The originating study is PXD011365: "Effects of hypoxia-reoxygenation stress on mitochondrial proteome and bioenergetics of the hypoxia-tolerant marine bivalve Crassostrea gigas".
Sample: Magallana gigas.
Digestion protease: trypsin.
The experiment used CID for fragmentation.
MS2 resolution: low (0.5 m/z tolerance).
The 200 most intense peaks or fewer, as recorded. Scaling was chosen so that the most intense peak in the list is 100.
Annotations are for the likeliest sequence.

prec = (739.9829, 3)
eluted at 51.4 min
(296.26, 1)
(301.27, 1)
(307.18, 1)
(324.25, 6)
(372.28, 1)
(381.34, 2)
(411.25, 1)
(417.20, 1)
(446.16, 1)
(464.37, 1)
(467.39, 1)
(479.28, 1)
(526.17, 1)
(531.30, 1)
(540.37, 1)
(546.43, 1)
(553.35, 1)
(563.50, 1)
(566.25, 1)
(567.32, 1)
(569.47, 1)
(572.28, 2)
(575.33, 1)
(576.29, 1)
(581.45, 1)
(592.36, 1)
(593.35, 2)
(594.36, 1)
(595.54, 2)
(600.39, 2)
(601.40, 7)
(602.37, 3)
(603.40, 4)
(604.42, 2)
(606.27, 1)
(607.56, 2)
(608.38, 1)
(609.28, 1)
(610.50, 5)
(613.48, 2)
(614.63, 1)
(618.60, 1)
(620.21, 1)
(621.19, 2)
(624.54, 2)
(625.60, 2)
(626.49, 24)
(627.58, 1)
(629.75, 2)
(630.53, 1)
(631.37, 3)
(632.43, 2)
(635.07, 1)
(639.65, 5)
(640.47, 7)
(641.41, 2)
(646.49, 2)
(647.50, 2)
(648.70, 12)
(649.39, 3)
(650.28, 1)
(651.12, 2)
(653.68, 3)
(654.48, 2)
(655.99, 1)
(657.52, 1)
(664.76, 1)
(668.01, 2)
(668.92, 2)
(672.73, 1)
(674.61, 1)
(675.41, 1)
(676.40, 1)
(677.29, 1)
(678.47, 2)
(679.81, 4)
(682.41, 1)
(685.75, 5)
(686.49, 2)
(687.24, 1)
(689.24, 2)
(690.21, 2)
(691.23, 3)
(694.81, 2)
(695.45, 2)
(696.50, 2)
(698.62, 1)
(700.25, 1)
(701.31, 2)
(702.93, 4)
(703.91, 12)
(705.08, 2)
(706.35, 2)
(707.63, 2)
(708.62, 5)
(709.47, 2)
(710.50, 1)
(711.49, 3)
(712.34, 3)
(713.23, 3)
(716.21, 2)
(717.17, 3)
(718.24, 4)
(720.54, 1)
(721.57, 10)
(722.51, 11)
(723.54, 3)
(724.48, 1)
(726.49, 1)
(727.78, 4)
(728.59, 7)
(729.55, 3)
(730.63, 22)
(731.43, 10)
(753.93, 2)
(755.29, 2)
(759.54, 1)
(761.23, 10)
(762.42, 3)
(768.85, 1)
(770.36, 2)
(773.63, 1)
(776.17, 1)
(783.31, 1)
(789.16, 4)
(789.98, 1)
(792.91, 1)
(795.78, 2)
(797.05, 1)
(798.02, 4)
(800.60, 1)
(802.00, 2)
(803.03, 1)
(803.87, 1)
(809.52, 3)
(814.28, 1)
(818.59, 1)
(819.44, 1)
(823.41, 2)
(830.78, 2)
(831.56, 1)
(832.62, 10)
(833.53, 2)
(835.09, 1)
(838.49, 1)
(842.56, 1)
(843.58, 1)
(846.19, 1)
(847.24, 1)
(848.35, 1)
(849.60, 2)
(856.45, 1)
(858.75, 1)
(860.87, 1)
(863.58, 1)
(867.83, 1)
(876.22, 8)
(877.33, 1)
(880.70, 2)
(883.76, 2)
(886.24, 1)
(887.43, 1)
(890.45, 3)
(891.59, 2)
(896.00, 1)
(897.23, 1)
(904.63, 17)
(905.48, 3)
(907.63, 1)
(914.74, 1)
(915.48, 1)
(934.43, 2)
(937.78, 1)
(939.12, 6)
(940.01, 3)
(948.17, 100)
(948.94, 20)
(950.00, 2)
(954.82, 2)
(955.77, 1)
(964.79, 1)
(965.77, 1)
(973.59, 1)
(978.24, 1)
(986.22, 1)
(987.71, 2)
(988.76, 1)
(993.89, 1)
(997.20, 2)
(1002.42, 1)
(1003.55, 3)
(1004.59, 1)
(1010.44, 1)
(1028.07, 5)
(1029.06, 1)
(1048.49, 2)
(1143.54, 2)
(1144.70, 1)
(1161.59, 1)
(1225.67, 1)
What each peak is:
y5	601.40
y6	761.23
y7	890.45
y8	1003.55
y11^2	702.93
y13^2	789.16
y14^2	832.62
y15^2	876.22
y16^2	904.63
y17^2	948.17
y18^2	1028.07
b2	324.25
b14^2	809.52
y17-H2O^3	626.49
y5 iso1	602.37
y6 iso1	762.42
y7 iso1	891.59
y8 iso1	1004.59
Top hit: YC(cam)SGSSGDIC(cam)KLEC(cam)PSNQR, 99%
Modified residues: carbamidomethylation on C2, carbamidomethylation on C10 and carbamidomethylation on C14 | Formula: C87H140N28O34S3 | Calculated mass: 2216.9249 Da | Error: +0.9 ppm | Bond coverage: 11 of 18 | From protein: Sushi, von Willebrand factor type A, EGF and pentraxin domain-containing protein 1 (A0A8W8JQB4) | Position in protein: 2588-2606 | Organism: Magallana gigas